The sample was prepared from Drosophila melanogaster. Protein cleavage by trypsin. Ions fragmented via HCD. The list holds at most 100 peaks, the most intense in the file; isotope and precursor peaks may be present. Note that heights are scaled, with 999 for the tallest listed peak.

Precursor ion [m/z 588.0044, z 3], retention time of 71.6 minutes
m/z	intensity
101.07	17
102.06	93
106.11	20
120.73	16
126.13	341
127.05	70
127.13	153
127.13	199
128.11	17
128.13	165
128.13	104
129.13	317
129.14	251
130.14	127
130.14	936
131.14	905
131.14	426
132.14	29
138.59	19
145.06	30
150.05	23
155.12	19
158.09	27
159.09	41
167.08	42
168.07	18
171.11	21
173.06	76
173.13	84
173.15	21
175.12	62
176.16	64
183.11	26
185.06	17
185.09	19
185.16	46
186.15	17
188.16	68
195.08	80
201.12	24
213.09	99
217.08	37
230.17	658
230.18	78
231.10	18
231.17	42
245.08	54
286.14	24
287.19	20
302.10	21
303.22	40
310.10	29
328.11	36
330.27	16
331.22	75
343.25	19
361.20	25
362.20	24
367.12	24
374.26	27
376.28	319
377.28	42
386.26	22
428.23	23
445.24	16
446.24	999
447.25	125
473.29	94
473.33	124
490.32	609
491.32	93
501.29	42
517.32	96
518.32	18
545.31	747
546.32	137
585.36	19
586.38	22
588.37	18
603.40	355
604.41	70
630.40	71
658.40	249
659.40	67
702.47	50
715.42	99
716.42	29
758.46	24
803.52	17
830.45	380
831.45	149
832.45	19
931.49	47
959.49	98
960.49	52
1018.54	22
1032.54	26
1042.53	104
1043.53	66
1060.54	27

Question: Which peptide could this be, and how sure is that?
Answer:
1. [TMT6plex]-TDVIGDETVINK[TMT6plex] | very strong

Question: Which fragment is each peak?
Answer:
| m/z | ion |
|---|---|
| 102.06 | immonium E |
| 126.13 | reporter |
| 127.13 | reporter |
| 127.13 | reporter |
| 128.13 | reporter |
| 128.13 | reporter |
| 129.13 | reporter |
| 129.14 | reporter |
| 130.14 | reporter |
| 130.14 | reporter |
| 131.14 | reporter |
| 131.14 | reporter |
| 132.14 | reporter isotope |
| 145.06 | int GD-CO |
| 171.11 | int IG |
| 173.06 | int GD |
| 173.13 | int TV-CO |
| 183.11 | int TV-H2O |
| 201.12 | int TV |
| 213.09 | int ET-H2O |
| 217.08 | int DE-CO |
| 230.17 | whole tag |
| 231.10 | int ET |
| 231.17 | whole tag isotope |
| 245.08 | int DE |
| 286.14 | int IGD |
| 302.10 | int GDE |
| 303.22 | a1 |
| 331.22 | b1 |
| 376.28 | y1 |
| 377.28 | y1 isotope |
| 428.23 | b2-H2O |
| 446.24 | b2 |
| 447.25 | b2 isotope |
| 473.29 | y2-NH3 |
| 490.32 | y2 |
| 491.32 | y2 isotope |
| 517.32 | a3 |
| 518.32 | a3 isotope |
| 545.31 | b3 |
| 546.32 | b3 isotope |
| 586.38 | y3-NH3 |
| 603.40 | y3 |
| 604.41 | y3 isotope |
| 630.40 | a4 |
| 658.40 | b4 |
| 659.40 | b4 isotope |
| 702.47 | y4 |
| 715.42 | b5 |
| 716.42 | b5 isotope |
| 803.52 | y5 |
| 830.45 | b6 |
| 831.45 | b6 isotope |
| 832.45 | b6 2nd isotope |
| 931.49 | a7 |
| 959.49 | b7 |
| 960.49 | b7 isotope |
| 1032.54 | a8 |
| 1042.53 | b8-H2O |
| 1043.53 | b8-H2O isotope |
| 1060.54 | b8 |